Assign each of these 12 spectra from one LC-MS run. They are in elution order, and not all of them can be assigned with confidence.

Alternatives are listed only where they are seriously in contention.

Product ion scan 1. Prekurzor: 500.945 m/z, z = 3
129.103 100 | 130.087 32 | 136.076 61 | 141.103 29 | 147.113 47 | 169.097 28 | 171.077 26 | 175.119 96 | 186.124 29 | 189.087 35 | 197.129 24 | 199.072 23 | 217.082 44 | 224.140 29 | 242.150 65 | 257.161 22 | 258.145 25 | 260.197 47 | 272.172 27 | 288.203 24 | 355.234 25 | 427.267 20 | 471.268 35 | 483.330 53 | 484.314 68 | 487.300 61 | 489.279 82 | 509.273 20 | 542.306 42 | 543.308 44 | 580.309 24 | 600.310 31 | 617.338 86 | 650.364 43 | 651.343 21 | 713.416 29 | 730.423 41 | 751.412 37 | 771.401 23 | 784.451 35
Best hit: LK(cam)QQSELQSQVR
Confidence in the match: 25%
Other candidates: (cam)-LKQQSELQSQVR (confidence 15%)
Too few site-determining ions to place the modification firmly.
Explained peaks, assuming the first: b2-H2O^2 = 141.103, y1 = 175.119, y2-NH3 = 257.161, b3 = 427.267, y4-H2O = 471.268, y4 = 489.279, y5-NH3 = 600.310, y5 = 617.338, y6 = 730.423, b6 = 771.401

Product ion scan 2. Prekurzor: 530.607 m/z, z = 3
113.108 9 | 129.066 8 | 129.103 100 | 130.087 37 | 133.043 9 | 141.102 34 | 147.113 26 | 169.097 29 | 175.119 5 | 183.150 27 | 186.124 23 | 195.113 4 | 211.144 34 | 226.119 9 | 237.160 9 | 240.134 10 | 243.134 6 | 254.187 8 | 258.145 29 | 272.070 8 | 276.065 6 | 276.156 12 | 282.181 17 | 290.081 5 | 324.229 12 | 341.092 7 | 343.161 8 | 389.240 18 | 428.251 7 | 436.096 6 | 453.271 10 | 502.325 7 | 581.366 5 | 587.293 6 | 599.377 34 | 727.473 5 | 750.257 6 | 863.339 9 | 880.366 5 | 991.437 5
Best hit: LK(cam)EC(cam)C(cam)DKPLLEK
Confidence in the match: 35%
Other candidates: (cam)-LKEC(cam)C(cam)DKPLLEK (confidence 35%)
Too few site-determining ions to place the modification firmly.
Explained peaks, assuming the first: y1-H2O = 129.103, y1-NH3 = 130.087, imm. C(cam) = 133.043, b2-H2O^2 = 141.102, y1 = 147.113, int. PL-CO = 183.150, int. PL = 211.144, int. LE = 243.134, y2-H2O = 258.145, int. EC(cam)-H2O = 272.070, int. C(cam)D = 276.065, y2 = 276.156, b2-NH3 = 282.181, int. EC(cam) = 290.081, int. PLL = 324.229, y3 = 389.240, b3 = 428.251, int. C(cam)C(cam)D = 436.096, int. PLLE = 453.271, y4 = 502.325, y5-H2O = 581.366, y5 = 599.377, y6 = 727.473, b6 = 863.339, b7 = 991.437

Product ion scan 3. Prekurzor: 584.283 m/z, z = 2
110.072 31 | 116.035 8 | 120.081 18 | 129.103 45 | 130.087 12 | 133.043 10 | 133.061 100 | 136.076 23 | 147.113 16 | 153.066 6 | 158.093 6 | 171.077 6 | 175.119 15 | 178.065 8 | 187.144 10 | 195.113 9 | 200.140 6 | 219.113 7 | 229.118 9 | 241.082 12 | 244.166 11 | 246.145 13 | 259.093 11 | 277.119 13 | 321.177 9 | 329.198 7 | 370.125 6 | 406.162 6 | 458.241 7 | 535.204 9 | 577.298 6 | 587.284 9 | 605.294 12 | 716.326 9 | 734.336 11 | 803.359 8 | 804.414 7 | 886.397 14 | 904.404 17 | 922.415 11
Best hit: KAFEEESTLN
Confidence in the match: 99%
Explained intensity: 56%; Bond coverage: 5 of 9; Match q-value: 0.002
Explained peaks: y1-NH3 = 116.035, imm. F = 120.081, y1 = 133.061, b2 = 200.140, int. AF = 219.113, y2-NH3 = 229.118, int. EE-H2O = 241.082, y2 = 246.145, int. EE = 259.093, int. FE = 277.119, b3-H2O = 329.198, int. FEE = 406.162, b4-H2O = 458.241, int. FEEE = 535.204, a5 = 577.298, b5-H2O = 587.284, b5 = 605.294, b6-H2O = 716.326, b6 = 734.336, b7-H2O = 803.359, b8-H2O = 904.404, b8 = 922.415

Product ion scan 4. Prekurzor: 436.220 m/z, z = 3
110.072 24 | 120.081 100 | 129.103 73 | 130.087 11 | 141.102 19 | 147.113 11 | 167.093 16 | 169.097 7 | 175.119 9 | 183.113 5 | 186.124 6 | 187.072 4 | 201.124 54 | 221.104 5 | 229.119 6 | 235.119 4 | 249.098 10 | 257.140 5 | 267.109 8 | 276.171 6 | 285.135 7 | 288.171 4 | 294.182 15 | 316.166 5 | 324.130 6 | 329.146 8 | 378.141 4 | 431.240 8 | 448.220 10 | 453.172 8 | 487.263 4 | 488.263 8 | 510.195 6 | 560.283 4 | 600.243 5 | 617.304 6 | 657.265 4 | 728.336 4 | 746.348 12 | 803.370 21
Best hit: FKDLGEEH(cam)FK
Confidence in the match: 25%
Other candidates: FK(cam)DLGEEHFK (confidence 20%); (cam)-FKDLGEEHFK (confidence 15%); FKDLGEE(cam)HFK (confidence 5%)
Too few site-determining ions to place the modification firmly.
Explained peaks, assuming the first: imm. H = 110.072, imm. F = 120.081, y1-H2O = 129.103, y1-NH3 = 130.087, y1 = 147.113, int. GE = 187.072, int. DL-CO = 201.124, int. DL = 229.119, b2 = 276.171, y2 = 294.182, int. EH(cam) = 324.130, int. EEH(cam) = 453.172, y3 = 488.263, int. GEEH(cam) = 510.195, int. EEH(cam)F = 600.243, y4 = 617.304, y5-H2O = 728.336, y5 = 746.348, y6 = 803.370

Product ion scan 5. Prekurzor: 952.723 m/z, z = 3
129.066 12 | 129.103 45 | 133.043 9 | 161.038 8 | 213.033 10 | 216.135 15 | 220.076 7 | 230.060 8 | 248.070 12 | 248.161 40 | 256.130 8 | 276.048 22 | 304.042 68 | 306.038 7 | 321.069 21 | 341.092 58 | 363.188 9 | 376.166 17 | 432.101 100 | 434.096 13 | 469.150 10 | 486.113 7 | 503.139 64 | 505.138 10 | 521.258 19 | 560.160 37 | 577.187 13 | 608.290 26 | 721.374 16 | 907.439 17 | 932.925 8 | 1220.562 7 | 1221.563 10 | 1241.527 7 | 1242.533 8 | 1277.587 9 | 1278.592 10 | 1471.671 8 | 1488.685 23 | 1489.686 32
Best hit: C(cam)C(cam)Q(-nh3)AGC(cam)SSVC(cam)SKPNGPSEGELSGTDTK
Confidence in the match: 75%
Explained peaks: int. AG = 129.066, y1-H2O = 129.103, a1 = 133.043, int. SK = 216.135, int. C(cam)S-CO = 220.076, int. C(cam)S-H2O = 230.060, int. C(cam)S = 248.070, y2 = 248.161, b2 = 321.069, y3 = 363.188, int. C(cam)SK = 376.166, b3 = 432.101, b4-NH3 = 486.113, b4 = 503.139, y5 = 521.258, b5 = 560.160, y6 = 608.290, y7 = 721.374, y9 = 907.439, y12 = 1220.562, y12 isotope = 1221.563, y13 = 1277.587, y13 isotope = 1278.592, y15 = 1488.685, y15 isotope = 1489.686

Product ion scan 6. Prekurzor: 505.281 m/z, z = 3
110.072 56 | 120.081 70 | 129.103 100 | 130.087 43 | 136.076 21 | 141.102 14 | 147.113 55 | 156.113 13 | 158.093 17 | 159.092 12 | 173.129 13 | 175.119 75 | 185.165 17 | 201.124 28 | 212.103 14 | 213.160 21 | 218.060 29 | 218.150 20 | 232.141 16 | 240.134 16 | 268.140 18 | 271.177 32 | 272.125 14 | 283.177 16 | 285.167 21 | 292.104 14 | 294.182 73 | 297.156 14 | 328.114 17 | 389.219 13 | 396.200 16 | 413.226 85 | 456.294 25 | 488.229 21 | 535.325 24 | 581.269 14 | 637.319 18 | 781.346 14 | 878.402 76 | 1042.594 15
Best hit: VGDLSPK(cam)QAETLAK
Confidence in the match: 30%
Other candidates: VGDLSPKQAE(cam)TLAK (confidence 5%)
Too few site-determining ions to place the modification firmly.
Explained peaks, assuming the first: a2 = 129.103, y1-NH3 = 130.087, y1 = 147.113, y2-NH3 = 201.124, y2 = 218.150, b3 = 272.125, y9 = 1042.594

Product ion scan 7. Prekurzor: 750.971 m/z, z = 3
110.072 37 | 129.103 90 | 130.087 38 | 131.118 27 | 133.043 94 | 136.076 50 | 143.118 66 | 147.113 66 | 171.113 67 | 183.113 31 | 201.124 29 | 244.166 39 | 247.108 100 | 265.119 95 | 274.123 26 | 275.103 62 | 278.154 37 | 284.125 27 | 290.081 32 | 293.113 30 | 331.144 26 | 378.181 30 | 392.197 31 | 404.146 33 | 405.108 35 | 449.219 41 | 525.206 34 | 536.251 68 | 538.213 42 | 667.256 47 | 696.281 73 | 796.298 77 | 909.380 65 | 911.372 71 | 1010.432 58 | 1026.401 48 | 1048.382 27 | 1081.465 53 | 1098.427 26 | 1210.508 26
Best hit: LGLC(cam)EDQC(cam)QVDSQC(cam)SGNMK, carrying a sodium ion in place of a proton (+21.982 Da) at an undetermined site
Confidence in the match: 90%
Explained peaks: y1-H2O = 129.103, y1-NH3 = 130.087, imm. C(cam) = 133.043, a2 = 143.118, y1 = 147.113, b2 = 171.113, y2 = 278.154, int. GLC(cam) = 331.144, y3 = 392.197, y4 = 449.219, y5 = 536.251, y6 = 696.281, y8 = 911.372, y9 = 1026.401

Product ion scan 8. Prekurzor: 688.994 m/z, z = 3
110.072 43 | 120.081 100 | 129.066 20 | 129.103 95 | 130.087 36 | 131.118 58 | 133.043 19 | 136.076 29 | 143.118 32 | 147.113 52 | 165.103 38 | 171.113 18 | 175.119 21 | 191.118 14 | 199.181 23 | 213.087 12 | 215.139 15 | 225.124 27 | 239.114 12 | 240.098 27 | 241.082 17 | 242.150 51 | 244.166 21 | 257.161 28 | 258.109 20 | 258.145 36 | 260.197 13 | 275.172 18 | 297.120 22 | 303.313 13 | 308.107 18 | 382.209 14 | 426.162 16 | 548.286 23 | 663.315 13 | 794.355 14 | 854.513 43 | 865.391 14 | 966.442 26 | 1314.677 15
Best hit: IQEQGIEYHTAMDC(cam)LQK selected as M+1
Confidence in the match: 99%
Explained intensity: 46%; Bond coverage: 8 of 16; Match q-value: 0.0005
Explained peaks: imm. H = 110.072, y1-H2O = 129.103, y1-NH3 = 130.087, imm. C(cam) = 133.043, imm. Y = 136.076, y1 = 147.113, b2-NH3 = 225.124, b2 = 242.150, y2-H2O = 257.161, y2-NH3 = 258.145, y2 = 275.172, y4 = 548.286, y5 = 663.315, y6 = 794.355, y7 = 865.391, y8 = 966.442

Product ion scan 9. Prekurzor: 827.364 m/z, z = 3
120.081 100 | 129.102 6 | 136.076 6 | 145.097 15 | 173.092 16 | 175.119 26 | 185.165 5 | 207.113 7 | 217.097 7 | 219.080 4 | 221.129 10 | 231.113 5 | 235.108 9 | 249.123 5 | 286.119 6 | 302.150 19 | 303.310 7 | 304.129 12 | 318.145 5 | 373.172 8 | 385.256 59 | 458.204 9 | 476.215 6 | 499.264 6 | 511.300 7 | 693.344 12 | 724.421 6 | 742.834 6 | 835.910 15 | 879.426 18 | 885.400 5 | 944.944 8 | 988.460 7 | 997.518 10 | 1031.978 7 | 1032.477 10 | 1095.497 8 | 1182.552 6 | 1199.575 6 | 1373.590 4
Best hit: ATFSSMSGLDSVSDSGEGRGS(ph)PLR
Confidence in the match: 90%
Explained intensity: 83%; Bond coverage: 4 of 23; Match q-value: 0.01
Explained peaks: imm. F = 120.081, a2 = 145.097, b2 = 173.092, y1 = 175.119, int. FS-CO = 207.113, int. FS-H2O = 217.097, int. SM = 219.080, int. TF-CO = 221.129, int. TF-H2O = 231.113, int. FS = 235.108, int. TF = 249.123, b3-H2O = 302.150, int. SGLD = 373.172, y3 = 385.256, y10-H3PO4^2 = 499.264, y5-H3PO4 = 511.300, y14-H3PO4^2 = 693.344, y7-H3PO4 = 724.421, y17-H3PO4^2 = 835.910, y18-H3PO4^2 = 879.426, y19-H3PO4^2 = 944.944, y20-H3PO4^2 = 988.460, y10-H3PO4 = 997.518, y21-H3PO4^2 = 1031.978, y21-H3PO4^2 isotope = 1032.477, y10 = 1095.497, y12-H3PO4 = 1199.575

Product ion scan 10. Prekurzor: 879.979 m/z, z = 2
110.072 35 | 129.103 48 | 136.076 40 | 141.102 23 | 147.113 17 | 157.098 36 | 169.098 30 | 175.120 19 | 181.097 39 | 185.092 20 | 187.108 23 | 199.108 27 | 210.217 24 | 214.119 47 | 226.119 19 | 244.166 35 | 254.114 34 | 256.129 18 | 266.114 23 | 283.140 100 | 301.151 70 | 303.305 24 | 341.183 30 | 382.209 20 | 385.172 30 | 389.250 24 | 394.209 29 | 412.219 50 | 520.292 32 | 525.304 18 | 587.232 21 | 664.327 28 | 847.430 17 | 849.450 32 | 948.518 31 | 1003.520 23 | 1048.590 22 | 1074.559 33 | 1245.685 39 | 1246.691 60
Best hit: VNSVNPTVVLTDMGK(cam)K
Confidence in the match: 75%
Explained peaks: y1-H2O = 129.103, y1 = 147.113, b2 = 214.119, b3-H2O = 283.140, b3 = 301.151, b4-H2O = 382.209, y3 = 389.250, int. VNPT = 412.219, y4 = 520.292, y7 = 849.450, y8 = 948.518, y11 = 1245.685

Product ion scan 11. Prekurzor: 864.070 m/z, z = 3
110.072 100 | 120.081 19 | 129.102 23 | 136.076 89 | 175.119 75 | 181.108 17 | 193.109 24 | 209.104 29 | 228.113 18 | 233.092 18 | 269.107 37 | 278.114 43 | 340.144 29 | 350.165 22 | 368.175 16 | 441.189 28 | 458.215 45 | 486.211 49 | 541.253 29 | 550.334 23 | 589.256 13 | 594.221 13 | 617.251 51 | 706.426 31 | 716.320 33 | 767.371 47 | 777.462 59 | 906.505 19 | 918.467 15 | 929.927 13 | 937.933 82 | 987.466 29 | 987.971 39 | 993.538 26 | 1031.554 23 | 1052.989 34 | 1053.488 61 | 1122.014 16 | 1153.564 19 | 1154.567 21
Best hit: YNAHMVPEDGSLTC(cam)SEAGVYVLR with a sodium ion in place of a proton (+21.982 Da) (unlocalised)
Confidence in the match: 90%
Explained peaks: imm. H = 110.072, imm. Y = 136.076, y1 = 175.119, int. AH-CO = 181.108, int. AH = 209.104, int. HM = 269.107, b2 = 278.114, int. AHM = 340.144, int. HMV = 368.175, a4 = 458.215, b4 = 486.211, y4 = 550.334, a5 = 589.256, b5 = 617.251, y6 = 706.426, b6 = 716.320, y7 = 777.462, y8 = 906.505, y17^2 = 937.933, y18^2 = 987.466, y18^2 isotope = 987.971, y9 = 993.538, y19^2 = 1052.989, y19^2 isotope = 1053.488, y10 = 1153.564, y10 isotope = 1154.567

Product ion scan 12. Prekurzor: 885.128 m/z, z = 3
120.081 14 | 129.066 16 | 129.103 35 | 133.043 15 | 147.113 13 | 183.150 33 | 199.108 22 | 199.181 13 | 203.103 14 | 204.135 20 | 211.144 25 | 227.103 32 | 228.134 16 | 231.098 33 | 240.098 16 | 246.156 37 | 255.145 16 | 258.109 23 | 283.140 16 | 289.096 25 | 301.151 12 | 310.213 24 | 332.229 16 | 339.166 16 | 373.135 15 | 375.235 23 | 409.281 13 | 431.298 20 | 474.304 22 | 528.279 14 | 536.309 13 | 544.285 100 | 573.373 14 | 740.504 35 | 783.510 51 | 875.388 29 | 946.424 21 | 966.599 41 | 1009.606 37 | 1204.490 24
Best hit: GGSVQVLEDQELTC(cam)QPEPLVVK(carb)GK
Confidence in the match: 40%
Explained peaks: y1-H2O = 129.103, imm. C(cam) = 133.043, y1 = 147.113, y2 = 204.135, b4-H2O = 283.140, b4 = 301.151, int. PLV = 310.213, int. EDQ = 373.135, y3 = 375.235, int. PLVV = 409.281, y4 = 474.304, b6 = 528.279, int. PEPLV = 536.309, y5 = 573.373, y7 = 783.510, y9 = 1009.606

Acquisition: The origin of the sample is Mus musculus. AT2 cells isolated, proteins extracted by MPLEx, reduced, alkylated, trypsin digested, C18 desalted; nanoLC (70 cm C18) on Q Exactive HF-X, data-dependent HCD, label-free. Sample details: strain: C57BL/6J; material: isolated lung alveolar type 2 cells; genotype: Sftpc I73T knock-in (I73T/CreERT). Digestion protease: trypsin. Fragmentation method: HCD.